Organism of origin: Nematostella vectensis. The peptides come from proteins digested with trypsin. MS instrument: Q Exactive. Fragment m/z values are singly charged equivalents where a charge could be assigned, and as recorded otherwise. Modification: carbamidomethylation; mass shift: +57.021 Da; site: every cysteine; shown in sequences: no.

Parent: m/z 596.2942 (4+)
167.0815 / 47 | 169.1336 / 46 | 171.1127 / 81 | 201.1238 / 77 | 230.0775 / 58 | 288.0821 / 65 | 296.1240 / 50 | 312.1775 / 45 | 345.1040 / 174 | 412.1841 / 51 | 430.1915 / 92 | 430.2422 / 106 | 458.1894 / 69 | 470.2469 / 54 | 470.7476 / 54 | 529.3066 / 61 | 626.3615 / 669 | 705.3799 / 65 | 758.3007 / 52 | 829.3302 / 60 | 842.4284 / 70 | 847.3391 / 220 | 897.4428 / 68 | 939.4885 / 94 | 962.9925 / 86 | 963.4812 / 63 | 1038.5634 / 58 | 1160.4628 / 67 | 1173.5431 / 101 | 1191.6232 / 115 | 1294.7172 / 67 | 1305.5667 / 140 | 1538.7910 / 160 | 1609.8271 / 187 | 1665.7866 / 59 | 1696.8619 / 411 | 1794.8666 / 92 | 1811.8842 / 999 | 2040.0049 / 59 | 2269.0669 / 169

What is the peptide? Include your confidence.
1. IGGDDIDSAEDQKAQEAHVQKK - confident

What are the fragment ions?
1811.8842 (y16+), 1696.8619 (y15+), 1609.8271 (y14+), 345.1040 (internal GGDD), 2269.0669 (y21+), 1538.7910 (y13+), 1794.8666 (y16-NH3+), 430.1915 (a5+), 962.9925 (y17++), 171.1127 (b2+), 458.1894 (b5+), 897.4428 (y16-H2O++), 1294.7172 (y11+), 288.0821 (internal GDD), 705.3799 (y12++), 2040.0049 (y18+), 230.0775 (internal GGD), 1038.5634 (y9+)